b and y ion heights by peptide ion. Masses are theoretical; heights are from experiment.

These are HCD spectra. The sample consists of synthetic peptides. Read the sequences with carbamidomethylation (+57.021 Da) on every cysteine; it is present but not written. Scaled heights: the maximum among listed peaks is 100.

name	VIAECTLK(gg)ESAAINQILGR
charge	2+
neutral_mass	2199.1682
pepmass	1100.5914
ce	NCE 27
m/z	RA	assignment
175.119	21	y_1+
213.160	21	b_2+
232.140	66	y_2+
284.197	18	b_3+
345.224	58	y_3+
413.239	17	b_4+
458.309	32	y_4+
586.367	18	y_5+
674.318	26	b_6+
700.410	74	y_6+
787.402	19	b_7+
813.494	37	y_7+
884.531	67	y_8+
894.475	16	y_15++
955.568	41	y_9+
994.515	11	y_17++
1029.540	39	b_8+
1042.600	92	y_10+
1158.582	17	b_9+
1171.643	100	y_11+
1245.614	13	b_10+
1413.781	51	y_12+
1627.913	12	y_14+
//

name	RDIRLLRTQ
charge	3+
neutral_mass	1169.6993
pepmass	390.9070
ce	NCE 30
m/z	RA	assignment
147.076	11	y_1+
248.124	2	y_2+
271.164	5	b_4++
272.135	64	b_2+
384.248	2	b_6++
393.751	2	y_6++
404.225	3	y_3+
450.293	100	y_7++
507.806	4	y_8++
512.822	2	b_8++
517.309	5	y_4+
630.393	7	y_5+
//

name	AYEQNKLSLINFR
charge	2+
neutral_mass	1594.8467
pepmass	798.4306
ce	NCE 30
m/z	RA	assignment
175.119	13	y_1+
235.108	28	b_2+
322.187	11	y_2+
364.150	12	b_3+
436.230	40	y_3+
492.209	7	b_4+
549.314	28	y_4+
552.830	5	y_9++
662.398	20	y_5+
681.380	9	y_11++
734.347	15	b_6+
749.430	98	y_6+
847.431	7	b_7+
862.515	100	y_7+
1104.652	41	y_9+
1232.711	15	y_10+
1361.754	11	y_11+
//

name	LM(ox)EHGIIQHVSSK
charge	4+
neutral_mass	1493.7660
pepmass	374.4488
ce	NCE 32
m/z	RA	assignment
147.113	53	y_1+
234.145	48	y_2+
261.127	8	b_2+
264.118	7	b_4++
279.156	26	y_5++
321.177	100	y_3+
349.171	7	b_6++
369.209	27	y_10+++
392.206	4	b_10+++
399.727	14	y_7++
412.223	4	y_11+++
420.245	61	y_4+
450.227	6	b_12+++
461.235	11	y_12+++
484.780	18	y_9++
553.309	23	y_10++
557.304	59	y_5+
584.250	43	b_5+
631.322	3	b_11++
685.363	20	y_6+
697.334	40	b_6+
798.447	18	y_7+
810.418	12	b_7+
938.476	8	b_8+
968.552	5	y_9+
//

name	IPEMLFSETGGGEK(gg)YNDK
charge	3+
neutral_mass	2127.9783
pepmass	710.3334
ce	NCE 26
m/z	RA	assignment
147.113	21	y_1+
211.144	33	b_2+
262.140	17	y_2+
340.187	17	b_3+
376.183	29	y_3+
391.196	12	y_5++
455.717	8	y_6++
471.227	46	b_4+
484.228	29	y_7++
512.738	42	y_8++
539.246	46	y_4+
541.249	54	y_9++
584.311	29	b_5+
591.773	67	y_10++
656.294	17	y_11++
699.810	42	y_12++
731.380	21	b_6+
773.344	67	y_13++
781.384	46	y_5+
795.877	8	b_14++
818.412	12	b_7+
829.886	46	y_14++
877.409	8	b_15++
895.407	54	y_15++
910.427	25	y_6+
934.430	8	b_16++
947.454	29	b_8+
959.928	54	y_16++
967.448	33	y_7+
991.944	4	b_17++
1008.454	100	y_17++
1024.469	46	y_8+
1048.502	8	b_9+
1081.491	79	y_9+
1105.523	4	b_10+
1182.539	33	y_10+
1311.581	8	y_11+
1398.613	17	y_12+
1545.682	8	y_13+
//

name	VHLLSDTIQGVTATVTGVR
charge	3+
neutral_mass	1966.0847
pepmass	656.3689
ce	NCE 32
m/z	RA	assignment
175.119	21	y_1+
237.135	19	b_2+
331.209	8	y_3+
350.219	20	b_3+
432.257	31	y_4+
463.303	10	b_4+
504.280	9	b_9++
531.325	24	y_5+
532.790	16	b_10++
632.373	53	y_6+
632.848	7	b_12++
703.410	43	y_7+
766.409	43	b_7+
768.425	8	b_15++
804.457	100	y_8+
879.493	17	b_8+
903.526	13	y_9+
960.547	50	y_10+
1007.552	10	b_9+
1064.573	22	b_10+
1088.606	19	y_11+
//

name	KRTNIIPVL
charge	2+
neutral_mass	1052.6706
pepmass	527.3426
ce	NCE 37
m/z	RA	assignment
132.102	13	y_1+
231.170	20	y_2+
285.203	3	b_2+
307.193	12	b_5++
328.223	58	y_3+
363.735	7	b_6++
412.261	8	b_7++
441.307	2	y_4+
500.294	18	b_4+
613.378	89	b_5+
726.462	100	b_6+
922.583	6	b_8+
//

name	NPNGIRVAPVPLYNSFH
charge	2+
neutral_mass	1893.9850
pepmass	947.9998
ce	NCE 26
m/z	RA	assignment
156.077	100	y_1+
303.145	33	y_2+
390.177	22	y_3+
504.220	11	y_4+
667.283	11	y_5+
822.458	22	b_8+
842.452	22	y_15++
877.420	56	y_7+
890.978	22	y_16++
1018.579	78	b_10+
1073.542	22	y_9+
1228.716	22	b_12+
1592.854	11	b_15+
1739.923	22	b_16+
//

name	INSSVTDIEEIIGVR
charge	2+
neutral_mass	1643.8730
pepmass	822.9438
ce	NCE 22
m/z	RA	assignment
175.119	12	y_1+
228.134	27	b_2+
315.166	11	b_3+
331.209	30	y_3+
402.198	8	b_4+
444.293	20	y_4+
501.267	17	b_5+
557.377	8	y_5+
686.420	16	y_6+
709.380	11	y_13++
717.341	11	b_7+
766.402	8	y_14++
815.462	37	y_7+
830.425	13	b_8+
928.546	13	y_8+
959.468	4	b_9+
1043.573	37	y_9+
1144.621	100	y_10+
1201.595	10	b_11+
1243.689	20	y_11+
1314.679	10	b_12+
1330.721	18	y_12+
1417.753	34	y_13+
//

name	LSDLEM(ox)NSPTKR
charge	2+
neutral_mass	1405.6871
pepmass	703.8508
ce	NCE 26
m/z	RA	assignment
175.119	43	y_1+
201.123	20	b_2+
303.214	11	y_2+
316.150	76	b_3+
404.262	4	y_3+
425.216	7	y_7++
429.234	22	b_4+
489.737	23	y_8++
501.314	61	y_4+
546.279	93	y_9++
558.277	21	b_5+
588.346	41	y_5+
603.793	100	y_10++
647.309	95	y_11++
702.389	50	y_6+
705.312	9	b_6+
819.355	7	b_7+
849.425	63	y_7+
906.387	17	b_8+
978.467	84	y_8+
1091.551	9	y_9+
1206.578	17	y_10+
1232.583	5	b_11+
1293.610	4	y_11+
//

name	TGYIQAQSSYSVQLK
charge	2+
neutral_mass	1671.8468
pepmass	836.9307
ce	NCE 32
m/z	RA	assignment
147.113	6	y_1+
159.076	4	b_2+
260.197	10	y_2+
322.140	100	b_3+
388.255	18	y_3+
435.224	15	b_4+
487.324	12	y_4+
563.282	7	b_5+
574.356	19	y_5+
634.320	8	b_6+
676.364	2	y_12++
737.419	12	y_6+
762.378	4	b_7+
824.451	22	y_7+
911.483	47	y_8+
1039.542	35	y_9+
1110.579	71	y_10+
1238.638	38	y_11+
1351.722	7	y_12+
//

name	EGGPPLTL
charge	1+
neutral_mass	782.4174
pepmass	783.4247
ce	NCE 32
m/z	RA	assignment
187.071	10	b_2+
233.150	5	y_2+
244.093	9	b_3+
341.146	17	b_4+
438.198	17	b_5+
443.286	15	y_4+
540.339	100	y_5+
551.282	26	b_6+
597.361	6	y_6+
652.330	18	b_7+
//

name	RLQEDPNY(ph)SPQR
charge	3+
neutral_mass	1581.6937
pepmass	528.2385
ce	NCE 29
m/z	RA	assignment
175.119	6	y_1+
199.629	1	b_3++
200.619	6	y_3++
244.135	2	y_4++
270.192	7	b_2+
303.178	4	y_2+
321.664	1	b_5++
370.190	2	b_6++
398.251	18	b_3+
400.230	32	y_3+
471.197	73	y_7++
487.262	26	y_4+
527.294	15	b_4+
548.727	15	b_8++
642.321	100	b_5+
730.292	32	y_5+
739.373	5	b_6+
844.335	15	y_6+
853.416	18	b_7+
941.388	14	y_7+
//